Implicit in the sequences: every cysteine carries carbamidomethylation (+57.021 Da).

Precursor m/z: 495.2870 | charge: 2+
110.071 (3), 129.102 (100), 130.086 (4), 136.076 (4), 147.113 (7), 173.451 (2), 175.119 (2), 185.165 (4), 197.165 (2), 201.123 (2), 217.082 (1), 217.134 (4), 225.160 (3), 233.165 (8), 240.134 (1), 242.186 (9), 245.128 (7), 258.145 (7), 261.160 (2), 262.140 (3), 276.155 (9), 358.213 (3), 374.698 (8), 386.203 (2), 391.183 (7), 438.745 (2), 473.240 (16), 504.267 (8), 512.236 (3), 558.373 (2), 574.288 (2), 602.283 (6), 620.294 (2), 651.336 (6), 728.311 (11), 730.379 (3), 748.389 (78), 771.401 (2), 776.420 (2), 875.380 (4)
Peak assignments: y1 +K = 147.113 | y2 +E = 276.155 | y3 +D = 391.183 | y4 +L = 504.267 | y5 +F = 651.336 | y6 +P = 748.389 | y6^2 = 374.698 | y7^2 +K = 438.745 | b2 +LK = 242.186 | y1-18 = 129.102 | y1-17 = 130.086 | y2-18 = 258.145 | y6-18 = 730.379 | b2-17 = 225.160 | internal-PF-28 = 217.134 | internal-FL-28 = 233.165 | internal-PF = 245.128 | internal-FL = 261.160 | internal-PFL = 358.213 | internal-PFLD = 473.240 | internal-PFLDE = 602.283
Proposed sequence: LKPFLDEK
Estimated confidence: very strong
Mods: none | Formula: C47H76N10O13 | Protein's organism: Sulfurospirillum multivorans | Precursor neutral mass: 988.559 Da | Stretches of unproven order: none

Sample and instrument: The study covers Sulfurospirillum multivorans and Sulfurospirillum cavolei NBRC 109482. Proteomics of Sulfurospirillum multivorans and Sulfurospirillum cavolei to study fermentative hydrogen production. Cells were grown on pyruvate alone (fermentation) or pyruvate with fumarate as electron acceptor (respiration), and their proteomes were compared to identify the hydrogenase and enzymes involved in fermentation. The sample: material: cells; extract: crude extract, short SDS gel cleanup. Digest: trypsin. Fragment spectra were generated by HCD and measured on Orbitrap Fusion.